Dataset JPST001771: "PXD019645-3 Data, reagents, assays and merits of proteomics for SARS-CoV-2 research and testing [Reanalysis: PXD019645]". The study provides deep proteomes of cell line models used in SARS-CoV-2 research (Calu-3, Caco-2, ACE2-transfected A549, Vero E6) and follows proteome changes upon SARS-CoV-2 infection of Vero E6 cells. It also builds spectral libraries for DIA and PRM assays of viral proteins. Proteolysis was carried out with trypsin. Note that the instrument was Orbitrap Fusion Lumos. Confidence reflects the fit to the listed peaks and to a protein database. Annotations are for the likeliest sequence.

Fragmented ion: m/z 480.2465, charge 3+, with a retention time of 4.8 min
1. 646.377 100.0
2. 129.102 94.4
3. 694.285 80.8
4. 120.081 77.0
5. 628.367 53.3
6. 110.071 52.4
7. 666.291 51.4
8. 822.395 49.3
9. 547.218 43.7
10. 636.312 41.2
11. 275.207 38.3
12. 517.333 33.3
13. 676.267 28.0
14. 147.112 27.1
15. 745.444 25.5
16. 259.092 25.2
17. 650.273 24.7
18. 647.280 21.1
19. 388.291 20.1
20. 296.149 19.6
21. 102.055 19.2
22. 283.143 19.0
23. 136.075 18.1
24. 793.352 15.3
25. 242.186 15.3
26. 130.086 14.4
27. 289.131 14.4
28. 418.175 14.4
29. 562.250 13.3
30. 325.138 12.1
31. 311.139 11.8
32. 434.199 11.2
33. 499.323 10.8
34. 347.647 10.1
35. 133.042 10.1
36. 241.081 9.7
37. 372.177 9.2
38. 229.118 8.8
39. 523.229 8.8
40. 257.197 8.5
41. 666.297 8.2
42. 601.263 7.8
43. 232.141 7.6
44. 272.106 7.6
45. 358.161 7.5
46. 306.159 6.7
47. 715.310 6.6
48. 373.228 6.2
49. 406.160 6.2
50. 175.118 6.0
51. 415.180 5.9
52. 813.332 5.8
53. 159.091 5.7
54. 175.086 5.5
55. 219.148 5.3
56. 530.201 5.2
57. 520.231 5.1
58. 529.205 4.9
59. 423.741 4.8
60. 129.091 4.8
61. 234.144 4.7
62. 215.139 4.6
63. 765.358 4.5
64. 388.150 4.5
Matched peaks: imm. E 102.055, imm. F 120.081, y1-H2O 129.102, y1-NH3 130.086, a1 133.042, y1 147.112, internal-VE 229.118, internal-EE-H2O 241.081, internal-IK 242.186, y2-H2O 257.197, internal-EE 259.092, b2-NH3 272.106, y2 275.207, b2 289.131, b5^2 347.647, internal-VEE 358.161, internal-EEI 372.177, y6^2 373.228, internal-EEF-H2O 388.150, y3 388.291, internal-EEF 406.160, b3 418.175, y4-H2O 499.323, y4 517.333, b4-H2O 529.205, b4 547.218, y5-H2O 628.367, y5 646.377, a5 666.291, b5 694.285, y6 745.444, a6 765.358, b6 793.352
Sequence: C(+57.02)KEEFVEEIKK
Confidence: 0.99
Next best: none in contention
PTMs: carbamidomethylation on C1
Elemental formula: C63H103N15O21S
Error: +0.2 ppm
Order taken from the database: C1-K2